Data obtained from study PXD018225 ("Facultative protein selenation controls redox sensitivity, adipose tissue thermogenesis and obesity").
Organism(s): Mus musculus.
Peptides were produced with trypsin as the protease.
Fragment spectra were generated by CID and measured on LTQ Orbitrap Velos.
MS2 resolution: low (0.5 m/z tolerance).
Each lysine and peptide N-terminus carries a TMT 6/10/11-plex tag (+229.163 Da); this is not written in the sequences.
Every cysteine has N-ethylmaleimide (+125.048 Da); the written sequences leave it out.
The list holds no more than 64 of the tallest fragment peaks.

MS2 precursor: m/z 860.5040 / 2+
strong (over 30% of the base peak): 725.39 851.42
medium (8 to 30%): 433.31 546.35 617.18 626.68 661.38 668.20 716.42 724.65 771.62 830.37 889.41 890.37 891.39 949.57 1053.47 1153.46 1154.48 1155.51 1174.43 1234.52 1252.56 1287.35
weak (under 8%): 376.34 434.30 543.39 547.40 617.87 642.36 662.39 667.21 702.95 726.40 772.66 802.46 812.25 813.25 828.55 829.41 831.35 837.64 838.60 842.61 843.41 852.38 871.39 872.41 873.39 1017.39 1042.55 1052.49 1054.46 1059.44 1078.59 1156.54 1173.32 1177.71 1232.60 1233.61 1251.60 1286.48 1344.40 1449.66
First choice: LAEVEPELSFK (90%)
Formula: C74[13C]8H132N14[15N]2O23
Calculated monoisotopic mass: 1718.9860 Da
Intensity explained: 12%
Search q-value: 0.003
Precursor neutral mass: 1718.993 Da
Fragment matches: parent-H2O++ = 851.42 | b5 = 771.62 | y6 = 949.57 | y1 = 376.34 | b3 = 543.39 | b4 = 642.36 | y7 = 1078.59 | b5 M+1 = 772.66 | y8 = 1177.71